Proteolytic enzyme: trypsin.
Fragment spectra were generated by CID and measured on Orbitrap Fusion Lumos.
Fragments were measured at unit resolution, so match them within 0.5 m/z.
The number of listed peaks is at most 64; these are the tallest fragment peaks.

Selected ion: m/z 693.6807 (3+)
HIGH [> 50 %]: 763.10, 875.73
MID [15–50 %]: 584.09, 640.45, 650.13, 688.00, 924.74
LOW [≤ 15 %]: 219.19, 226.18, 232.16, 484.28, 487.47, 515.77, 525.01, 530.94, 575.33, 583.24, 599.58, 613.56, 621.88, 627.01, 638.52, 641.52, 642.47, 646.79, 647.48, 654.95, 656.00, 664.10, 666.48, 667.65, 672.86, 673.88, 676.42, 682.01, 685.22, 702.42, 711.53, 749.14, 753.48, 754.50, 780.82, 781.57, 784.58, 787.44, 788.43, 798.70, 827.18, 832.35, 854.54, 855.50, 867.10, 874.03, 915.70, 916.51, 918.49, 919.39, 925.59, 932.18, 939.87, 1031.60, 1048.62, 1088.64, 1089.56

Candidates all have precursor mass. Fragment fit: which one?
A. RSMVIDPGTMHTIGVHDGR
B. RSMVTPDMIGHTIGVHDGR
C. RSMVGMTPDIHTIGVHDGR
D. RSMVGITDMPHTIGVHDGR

B - RSMVTPDMIGHTIGVHDGR.

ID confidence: 0.99
Assignments:
* 924.74 = b17^2
* 640.45 = y6
* 688.00 = precursor-H2O^3
* 664.10 = b12^2
* 753.48 = y7
* 854.54 = y8
* 232.16 = y2
* 787.44 = b7
* 915.70 = b17-H2O^2
* 613.56 = b11^2
* 754.50 = y7 isotope
* 654.95 = b12-H2O^2
* 484.28 = y4
* 1031.60 = b9
* 1088.64 = b10
* 788.43 = b7 isotope
* 855.50 = y8 isotope
* 226.18 = b2-H2O
* 525.01 = y10^2
* 1089.56 = b10 isotope
* 1048.62 = y10
* 867.10 = b16^2
* 575.33 = b5